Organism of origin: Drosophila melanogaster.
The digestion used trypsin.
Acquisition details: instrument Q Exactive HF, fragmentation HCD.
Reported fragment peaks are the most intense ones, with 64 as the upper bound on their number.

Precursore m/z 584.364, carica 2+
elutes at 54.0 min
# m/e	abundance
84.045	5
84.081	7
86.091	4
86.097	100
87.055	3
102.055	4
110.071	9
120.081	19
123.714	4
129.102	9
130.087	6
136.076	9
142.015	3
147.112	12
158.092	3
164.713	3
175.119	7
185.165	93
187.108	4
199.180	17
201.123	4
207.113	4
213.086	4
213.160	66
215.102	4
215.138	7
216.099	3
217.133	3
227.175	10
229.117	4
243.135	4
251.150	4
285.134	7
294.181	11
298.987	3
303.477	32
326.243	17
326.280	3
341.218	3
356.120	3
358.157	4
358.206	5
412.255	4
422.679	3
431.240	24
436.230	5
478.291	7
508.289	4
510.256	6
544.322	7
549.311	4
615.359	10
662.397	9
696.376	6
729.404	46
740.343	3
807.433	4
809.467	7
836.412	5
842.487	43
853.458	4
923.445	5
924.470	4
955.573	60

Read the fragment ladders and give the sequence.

Neutral precursor mass: 1166.713 Da, from m/z 584.364 at charge 2+.

y series, C-terminal end first, starting from the mass of water plus a proton (19.018):
y1 147.112: +128.094 = K
y2 294.181: +147.069 = F
y3 431.240: +137.059 = H
y4 544.322: +113.082 = L/I
y5 615.359: +71.037 = A
y6 729.404: +114.045 = N
y7 842.487: +113.083 = L/I
y8 955.573: +113.086 = L/I
From the final y ion to the whole peptide (MH+): 212.15 = maybe L/I + V; order not shown

Reading the b ions from the N-terminus, with a proton (1.007) as the start:
b2 213.160: +212.153 = maybe L/I + V; order not shown
b3 326.243: +113.083 = L/I

These steps get as far as [212.153]LLNALHFK, leaving the gaps open. Each L may be isoleucine.

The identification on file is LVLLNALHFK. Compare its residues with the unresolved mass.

The gap of 212.153 is LV, calculated 212.152.
The whole peptide comes to 1166.718 Da, against 1166.713 measured.

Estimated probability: 99%
What each peak is:
147.112  y1 +K
294.181  y2 +F
431.240  y3 +H
544.322  y4 +L
615.359  y5 +A
729.404  y6 +N
842.487  y7 +L
955.573  y8 +L
478.291  y8++
213.160  b2 +LV
326.243  b3 +L
129.102  y1-H2O
130.087  y1-NH3
185.165  a2
199.180  int(LL-CO)
227.175  int(LL)
251.150  int(LH)
285.134  int(HF)
341.218  int(LLN)
412.255  int(LLNA)
436.230  int(NALH)
84.081  immonium K-NH3
86.097  immonium L/I
87.055  immonium N
110.071  immonium H
120.081  immonium F